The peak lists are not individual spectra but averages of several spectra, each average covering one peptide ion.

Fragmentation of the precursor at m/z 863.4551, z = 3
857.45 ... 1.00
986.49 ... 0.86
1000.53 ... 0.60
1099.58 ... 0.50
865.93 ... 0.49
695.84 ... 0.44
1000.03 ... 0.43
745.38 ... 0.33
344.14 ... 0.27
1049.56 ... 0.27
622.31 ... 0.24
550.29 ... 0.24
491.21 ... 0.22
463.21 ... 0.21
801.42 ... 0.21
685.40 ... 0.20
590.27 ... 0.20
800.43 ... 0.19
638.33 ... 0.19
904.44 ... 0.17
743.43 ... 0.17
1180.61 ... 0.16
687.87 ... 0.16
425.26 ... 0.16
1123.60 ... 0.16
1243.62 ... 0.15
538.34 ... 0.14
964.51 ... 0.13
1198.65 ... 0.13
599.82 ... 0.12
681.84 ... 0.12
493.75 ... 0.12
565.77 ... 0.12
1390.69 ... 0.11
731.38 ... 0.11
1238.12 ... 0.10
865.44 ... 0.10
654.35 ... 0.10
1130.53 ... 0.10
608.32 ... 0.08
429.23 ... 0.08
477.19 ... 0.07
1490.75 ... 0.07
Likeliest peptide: LDDFVASRPELFVIEGDFIHLR 99%
Chemical formula: C120H182N30O34
Share of listed intensity explained: 81%
Stretches of unproven order: S7-R8, P9-E10, H20-R22
Peak annotations: [(425.26, "y3"), (538.34, "y4"), (685.40, "y5"), (800.43, "y6"), (857.45, "y7"), (429.23, "y7^2"), (986.49, "y8"), (493.75, "y8^2"), (1099.58, "y9"), (550.29, "y9^2"), (1198.65, "y10"), (599.82, "y10^2"), (964.51, "y16^2"), (1000.03, "y17^2"), (1049.56, "y18^2"), (1180.61, "y20^2"), (1238.12, "y21^2"), (344.14, "b3"), (491.21, "b4"), (590.27, "b5"), (904.44, "b8"), (1130.53, "b10"), (565.77, "b10^2"), (1243.62, "b11"), (622.31, "b11^2"), (1390.69, "b12"), (695.84, "b12^2"), (745.38, "b13^2"), (463.21, "a4"), (477.19, "internal DDFV"), (1000.53, "y17^2 13C")]

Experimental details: The biological source of the sample is Zea mays. The method of fragmentation was CID.